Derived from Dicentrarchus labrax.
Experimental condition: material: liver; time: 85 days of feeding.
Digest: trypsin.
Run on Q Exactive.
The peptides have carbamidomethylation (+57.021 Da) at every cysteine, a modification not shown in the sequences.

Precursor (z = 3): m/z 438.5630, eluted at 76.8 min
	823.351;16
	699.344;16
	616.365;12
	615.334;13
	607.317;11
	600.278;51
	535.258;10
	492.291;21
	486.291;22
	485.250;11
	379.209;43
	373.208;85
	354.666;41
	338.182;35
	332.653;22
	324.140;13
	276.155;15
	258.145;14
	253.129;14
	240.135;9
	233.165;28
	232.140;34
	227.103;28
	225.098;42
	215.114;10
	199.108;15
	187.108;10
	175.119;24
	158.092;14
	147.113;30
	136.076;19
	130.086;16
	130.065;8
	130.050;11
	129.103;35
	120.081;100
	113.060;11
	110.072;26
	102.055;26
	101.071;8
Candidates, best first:
  SHLFDVELPEK [99%]
Modifications: none
Mass error: +0.6 ppm
Backbone bonds with an ion: 9 of 10
Species: Dicentrarchus labrax
Neutral mass: 1312.667 Da
Stretches of unproven order: S1-H2
Annotation: E immonium = 102.055, H immonium = 110.072, F immonium = 120.081, y1-H2O = 129.103, y1-NH3 = 130.086, y1 = 147.113, y3^2 = 187.108, int(PE-CO) = 199.108, b2 = 225.098, int(PE) = 227.103, y2-H2O = 258.145, y2 = 276.155, b3 = 338.182, y3 = 373.208, b4 = 485.250, y4 = 486.291, b5 = 600.278, y5 = 615.334, b6 = 699.344